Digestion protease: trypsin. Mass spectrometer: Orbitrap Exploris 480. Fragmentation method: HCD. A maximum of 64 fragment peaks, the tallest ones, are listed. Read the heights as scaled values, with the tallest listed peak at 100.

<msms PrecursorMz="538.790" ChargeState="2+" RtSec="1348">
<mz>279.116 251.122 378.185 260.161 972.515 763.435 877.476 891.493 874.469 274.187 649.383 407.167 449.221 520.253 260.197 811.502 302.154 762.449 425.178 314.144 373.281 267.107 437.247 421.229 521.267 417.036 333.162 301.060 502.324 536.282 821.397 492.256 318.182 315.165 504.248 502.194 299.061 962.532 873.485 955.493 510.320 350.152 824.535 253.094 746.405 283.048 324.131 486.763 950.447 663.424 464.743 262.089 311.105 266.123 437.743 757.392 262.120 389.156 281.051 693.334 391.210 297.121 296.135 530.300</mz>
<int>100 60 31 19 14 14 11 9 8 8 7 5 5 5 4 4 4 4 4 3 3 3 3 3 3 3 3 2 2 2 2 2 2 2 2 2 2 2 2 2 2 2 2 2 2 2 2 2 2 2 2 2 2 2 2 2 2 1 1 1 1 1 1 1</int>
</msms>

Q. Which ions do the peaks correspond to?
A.
ion	m/z
y2	260.197
y3	373.281
y4	502.324
y6	763.435
y7	891.493
y8	962.532
b3	314.144
y6-NH3	746.405
y7-H2O	873.485
y7-NH3	874.469
y7-H2O^2	437.247
b3-H2O	296.135
b3-NH3	297.121

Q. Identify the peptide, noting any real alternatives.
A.
#1 NAQNFELLK	confident
Looks chimeric with: AKDILFDVR (2+), giving y2 274.187, b3 315.165, y4 536.282, y6 762.449, y7 877.476